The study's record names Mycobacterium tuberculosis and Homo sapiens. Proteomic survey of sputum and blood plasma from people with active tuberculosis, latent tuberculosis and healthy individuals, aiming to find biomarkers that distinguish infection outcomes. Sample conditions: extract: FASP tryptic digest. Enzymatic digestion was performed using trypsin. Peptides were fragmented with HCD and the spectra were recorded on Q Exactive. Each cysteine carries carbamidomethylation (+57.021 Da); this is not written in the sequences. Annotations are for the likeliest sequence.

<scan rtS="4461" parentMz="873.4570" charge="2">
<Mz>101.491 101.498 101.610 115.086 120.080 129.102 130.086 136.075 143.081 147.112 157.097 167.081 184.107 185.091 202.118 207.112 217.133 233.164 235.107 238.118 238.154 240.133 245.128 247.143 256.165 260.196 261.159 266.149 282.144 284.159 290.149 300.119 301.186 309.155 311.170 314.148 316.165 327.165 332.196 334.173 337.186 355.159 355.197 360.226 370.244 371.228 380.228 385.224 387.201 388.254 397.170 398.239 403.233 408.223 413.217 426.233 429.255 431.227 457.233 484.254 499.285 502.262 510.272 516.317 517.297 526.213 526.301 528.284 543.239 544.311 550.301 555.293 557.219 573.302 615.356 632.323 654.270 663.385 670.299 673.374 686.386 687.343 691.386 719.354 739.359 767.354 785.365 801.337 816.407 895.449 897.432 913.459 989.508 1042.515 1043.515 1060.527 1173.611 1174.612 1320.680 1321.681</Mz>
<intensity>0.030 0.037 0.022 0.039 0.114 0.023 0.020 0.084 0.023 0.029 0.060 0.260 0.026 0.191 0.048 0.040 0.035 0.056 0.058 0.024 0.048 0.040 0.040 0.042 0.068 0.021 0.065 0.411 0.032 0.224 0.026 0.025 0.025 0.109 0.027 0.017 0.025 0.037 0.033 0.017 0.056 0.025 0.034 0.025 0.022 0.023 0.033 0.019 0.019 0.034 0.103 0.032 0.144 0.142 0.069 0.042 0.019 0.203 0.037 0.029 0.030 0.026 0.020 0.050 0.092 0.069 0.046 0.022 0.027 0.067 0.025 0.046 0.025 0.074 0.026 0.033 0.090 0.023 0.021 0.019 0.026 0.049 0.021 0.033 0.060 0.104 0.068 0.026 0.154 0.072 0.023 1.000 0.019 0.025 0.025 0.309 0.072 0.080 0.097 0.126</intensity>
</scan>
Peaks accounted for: 147.11 -> y1; 260.20 -> y2; 388.25 -> y3; 517.30 -> y4; 632.32 -> y5; 719.35 -> y6; 816.41 -> y7; 913.46 -> y8; 457.23 -> y8++; 1060.53 -> y9; 1173.61 -> y10; 1320.68 -> y11; 143.08 -> b2; 240.13 -> b3; 327.17 -> b4; 426.23 -> b5; 573.30 -> b6; 686.39 -> b7; 129.10 -> y1-H2O; 130.09 -> y1-NH3; 370.24 -> y3-H2O; 371.23 -> y3-NH3; 499.29 -> y4-H2O; 895.45 -> y8-H2O; 1042.52 -> y9-H2O; 309.16 -> b4-H2O; 408.22 -> b5-H2O; 555.29 -> b6-H2O; 115.09 -> a2; 398.24 -> a5; 157.10 -> int(PS-CO); 167.08 -> int(PS-H2O); 185.09 -> int(PS); 217.13 -> int(FP-CO); 233.16 -> int(FI-CO); 245.13 -> int(FP); 247.14 -> int(VF); 261.16 -> int(FI); 266.15 -> int(PSV-H2O); 282.14 -> int(PPS); 284.16 -> int(PSV); 300.12 -> int(PSD); 316.17 -> int(SVF-H2O); 334.17 -> int(SVF); 355.20 -> int(APSV); 360.23 -> int(VFI); 397.17 -> int(PPSD); 431.23 -> int(PSVF); 526.21 -> int(PPSDE); 544.31 -> int(PSVFI); 557.22 -> int(PSDEQ); 654.27 -> int(PPSDEQ); 670.30 -> int(PSDEQL); 120.08 -> F immonium; 1043.52 -> y9-H2O M+1; 1174.61 -> y10 M+1; 1321.68 -> y11 M+1
Proposed sequence: AAPSVFIFPPSDEQLK (very high, 99%)
Modifications: none
Theoretical neutral mass: 1744.9036 Da
Error: -2.4 ppm
Bonds covered: 14 of 15
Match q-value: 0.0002
Cleavage: one end was not made by the enzyme
Residues whose order the peaks leave open: none